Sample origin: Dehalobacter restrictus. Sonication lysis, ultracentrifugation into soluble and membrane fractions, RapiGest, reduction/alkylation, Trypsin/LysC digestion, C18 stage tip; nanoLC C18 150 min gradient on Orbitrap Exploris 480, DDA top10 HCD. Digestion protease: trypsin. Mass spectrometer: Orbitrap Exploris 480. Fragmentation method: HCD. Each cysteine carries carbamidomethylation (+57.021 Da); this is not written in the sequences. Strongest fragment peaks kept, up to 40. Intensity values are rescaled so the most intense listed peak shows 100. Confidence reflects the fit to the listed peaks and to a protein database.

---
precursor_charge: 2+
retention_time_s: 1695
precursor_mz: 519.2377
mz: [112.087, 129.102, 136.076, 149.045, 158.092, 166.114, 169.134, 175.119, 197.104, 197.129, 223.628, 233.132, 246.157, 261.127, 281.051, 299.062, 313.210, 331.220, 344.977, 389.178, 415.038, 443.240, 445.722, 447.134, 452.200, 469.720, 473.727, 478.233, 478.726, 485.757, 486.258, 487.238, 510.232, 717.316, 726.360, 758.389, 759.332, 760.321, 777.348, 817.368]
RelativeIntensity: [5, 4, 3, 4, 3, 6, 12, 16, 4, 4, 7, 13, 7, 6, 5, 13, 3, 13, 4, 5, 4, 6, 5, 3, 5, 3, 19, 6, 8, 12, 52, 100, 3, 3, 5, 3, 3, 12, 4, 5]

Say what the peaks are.
175.119 [y1 +R], 331.220 [y2 +R], 777.348 [y6], 389.178 [y6++], 445.722 [y7++ +L], 261.127 [b2 +M[+15.9949]L], 158.092 [y1-NH3], 313.210 [y2-H2O], 759.332 [y6-H2O], 760.321 [y6-NH3], 197.129 [b2-CH4SO], 233.132 [a2], 487.238 [precursor-CH4SO++], 510.232 [precursor-H2O++], 447.134 [int(SEDD)], 112.087 [imm. R-NH3]

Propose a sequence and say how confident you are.
M[+15.9949]LSEDDRR
Confidence in the match: near certain

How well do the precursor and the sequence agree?
Theoretical m/z = 519.2377, thus error = +0.1 ppm.

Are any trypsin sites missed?
Total missed: 1 (after R7).

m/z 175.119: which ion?
Identity of m/z 175.119: y1 - the last residue (R), charge 1+.

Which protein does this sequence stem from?
AsnC family transcriptional regulator (GQ588_09330, A0A857DJD6), residues 1 to 8.